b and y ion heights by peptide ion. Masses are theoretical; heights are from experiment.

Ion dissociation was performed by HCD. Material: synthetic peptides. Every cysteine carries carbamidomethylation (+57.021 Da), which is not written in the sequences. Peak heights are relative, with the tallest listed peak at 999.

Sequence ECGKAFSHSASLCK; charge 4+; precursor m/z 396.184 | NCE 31
307.143 ... 999 y2
665.329 ... 716 y6
147.113 ... 642 y1
554.266 ... 627 y10 2+
507.260 ... 568 y4
445.213 ... 471 y8 2+
401.697 ... 434 y7 2+
578.297 ... 376 y5
518.748 ... 308 y9 2+
420.228 ... 281 y3
431.552 ... 205 y12 3+
484.896 ... 149 y13 3+
889.420 ... 122 y8
802.388 ... 105 y7
459.200 ... 87 b8 2+
412.545 ... 59 y11 3+
333.168 ... 49 y6 2+
346.168 ... 46 y9 3+
618.314 ... 45 y11 2+
290.081 ... 36 b2
347.155 ... 23 b6 2+

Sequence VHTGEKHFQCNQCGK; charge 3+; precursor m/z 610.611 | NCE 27
797.348 ... 999 y13 2+
237.135 ... 357 b2
746.825 ... 178 y12 2+
653.793 ... 79 y10 2+
589.745 ... 78 y9 2+
766.297 ... 52 y6
338.182 ... 49 b3
1041.424 ... 46 y8
894.356 ... 37 y7
521.216 ... 29 y8 2+
364.165 ... 27 y3
204.134 ... 27 y2
865.878 ... 23 y14 2+
524.246 ... 22 b5
1178.483 ... 20 y9
468.738 ... 18 b8 2+
842.359 ... 16 b14 2+
733.833 ... 16 b12 2+
532.767 ... 15 b9 2+
652.341 ... 15 b6
606.266 ... 13 y5
147.113 ... 11 y1
395.204 ... 11 b4
813.849 ... 11 b13 2+
718.314 ... 9 y11 2+
669.804 ... 5 b11 2+
492.223 ... 4 y4
447.681 ... 3 y7 2+

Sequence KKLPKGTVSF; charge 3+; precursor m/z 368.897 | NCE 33
166.086 ... 999 y1
129.102 ... 463 b2 2+
253.118 ... 204 y2
370.281 ... 158 b3
257.197 ... 66 b2
453.234 ... 50 y4
426.787 ... 36 b8 2+
753.498 ... 29 b7
595.429 ... 20 b5
652.450 ... 17 b6
326.729 ... 16 b6 2+
467.334 ... 14 b4